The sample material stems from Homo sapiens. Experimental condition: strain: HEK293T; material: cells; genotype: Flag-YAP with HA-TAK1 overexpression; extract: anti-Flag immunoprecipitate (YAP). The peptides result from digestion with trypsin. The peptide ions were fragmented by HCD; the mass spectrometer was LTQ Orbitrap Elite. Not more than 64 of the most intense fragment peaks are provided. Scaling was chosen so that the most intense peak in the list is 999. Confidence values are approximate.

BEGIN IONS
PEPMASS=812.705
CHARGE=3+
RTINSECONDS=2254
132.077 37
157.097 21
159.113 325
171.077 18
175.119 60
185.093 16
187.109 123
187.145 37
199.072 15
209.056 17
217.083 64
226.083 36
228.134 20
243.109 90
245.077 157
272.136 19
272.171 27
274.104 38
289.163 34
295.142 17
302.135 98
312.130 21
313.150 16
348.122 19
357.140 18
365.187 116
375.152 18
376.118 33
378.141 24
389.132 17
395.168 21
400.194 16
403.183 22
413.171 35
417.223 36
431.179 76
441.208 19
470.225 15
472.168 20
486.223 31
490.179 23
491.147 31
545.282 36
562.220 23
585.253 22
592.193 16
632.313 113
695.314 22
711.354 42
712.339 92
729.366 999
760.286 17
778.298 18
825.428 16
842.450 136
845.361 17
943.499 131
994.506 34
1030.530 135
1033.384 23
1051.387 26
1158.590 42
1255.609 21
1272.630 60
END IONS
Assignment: SVDEMDTGDTINQSTLPSQQNR - 0.99
Molecular formula: C96H158N30O42S
Calculated mass: 2435.0871 Da
Share of listed intensity explained: 88%
Source protein: Transcriptional coactivator YAP1 (YAP1, P46937)
Residues: 419-440
Species: Homo sapiens
Precursor neutral mass: 2435.093 Da
Specificity: one end was not made by the enzyme
Labelled peaks:
  157.097 PS-CO internal
  159.113 a2
  175.119 y1
  185.093 PS internal
  187.109 b2
  199.072 DT-H2O internal
  217.083 DT internal
  228.134 IN internal
  243.109 NQ internal
  245.077 DE internal
  272.136 y2-NH3
  274.104 DTG internal
  289.163 y2
  295.142 PSQ-H2O internal
  302.135 b3
  313.150 PSQ internal
  348.122 MDT internal
  365.187 y6++
  375.152 TGDT internal
  376.118 DEM internal
  389.132 DTGD internal
  400.194 y3-NH3
  403.183 a4
  413.171 b4-H2O
  417.223 y3
  431.179 b4
  441.208 PSQQ internal
  491.147 DEMD internal
  545.282 y4
  562.220 b5
  632.313 y5
  711.354 y6-H2O
  712.339 y6-NH3
  729.366 y6
  760.286 b7-H2O
  778.298 b7
  825.428 y7-NH3
  842.450 y7
  943.499 y8
  1030.530 y9
  1033.384 b10-H2O
  1051.387 b10
  1158.590 y10
  1255.609 y11-NH3
  1272.630 y11